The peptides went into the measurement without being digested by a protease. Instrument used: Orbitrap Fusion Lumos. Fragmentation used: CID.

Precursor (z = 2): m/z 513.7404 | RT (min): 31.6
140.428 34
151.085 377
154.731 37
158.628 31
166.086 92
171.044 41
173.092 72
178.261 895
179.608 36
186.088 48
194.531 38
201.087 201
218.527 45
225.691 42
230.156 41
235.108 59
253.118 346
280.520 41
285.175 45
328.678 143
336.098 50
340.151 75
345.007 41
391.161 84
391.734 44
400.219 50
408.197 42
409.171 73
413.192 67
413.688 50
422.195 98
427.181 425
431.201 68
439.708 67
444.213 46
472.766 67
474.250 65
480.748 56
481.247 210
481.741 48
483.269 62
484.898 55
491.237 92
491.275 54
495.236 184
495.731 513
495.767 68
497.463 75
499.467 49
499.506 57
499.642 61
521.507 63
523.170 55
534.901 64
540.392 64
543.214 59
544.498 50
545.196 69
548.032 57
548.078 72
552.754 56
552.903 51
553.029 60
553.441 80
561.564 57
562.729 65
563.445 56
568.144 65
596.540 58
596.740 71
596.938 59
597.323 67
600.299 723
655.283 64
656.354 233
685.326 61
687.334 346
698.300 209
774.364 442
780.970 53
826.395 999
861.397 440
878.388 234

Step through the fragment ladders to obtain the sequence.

The precursor, m/z 513.7404 with charge state 2+, has neutral mass 1025.466 Da.

From a start of water plus a proton (19.018), the y ions read from the C-terminal end:
y1 166.086: +147.068 = F
y2 253.118: +87.032 = S
y3 340.151: +87.033 = S
y4 427.181: +87.030 = S
y? 698.300: +271.119 = perhaps D + R (order unknown)
y? 826.395: +128.095 = K
Step from the final y ion to the whole peptide (MH+): 200.08 = perhaps A + E, or C + P (order unknown)

The b-ion series, read from the N-terminus, with a start of 1.007 (one proton):
b2 201.087: +200.080 = perhaps A + E, or C + P (order unknown)
b4 444.213: +243.126 = perhaps D + K, or R + S (order unknown)
b? 600.299: +156.086 = perhaps R, or G + V (order unknown)
b? 687.334: +87.035 = S
b? 774.364: +87.030 = S
b? 861.397: +87.033 = S
The whole peptide (MH+ - H2O) lies 147.07 above the last b ion, matching F

Joining the ladders at b 444.213 and y 698.300: 115.03 = D

These steps get as far as [200.080]KD[156.086]SSSF, leaving the gaps open.

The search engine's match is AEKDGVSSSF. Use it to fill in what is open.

200.080: AE, 200.080 by calculation
156.086: GV, 156.090 by calculation
Calculated mass 1025.467 Da; observed 1025.466 Da.

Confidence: confident, 99%
Fragment matches: 166.086 y1+, 253.118 y2+, 340.151 y3+, 427.181 y4+, 698.300 y7+, 826.395 y8+, 201.087 b2+, 444.213 b4+, 600.299 b6+, 687.334 b7+, 774.364 b8+, 861.397 b9+, 431.201 b9++, 235.108 y2-H2O+, 409.171 y4-H2O+, 422.195 b9-H2O++, 173.092 a2+, 400.219 int(KDGV)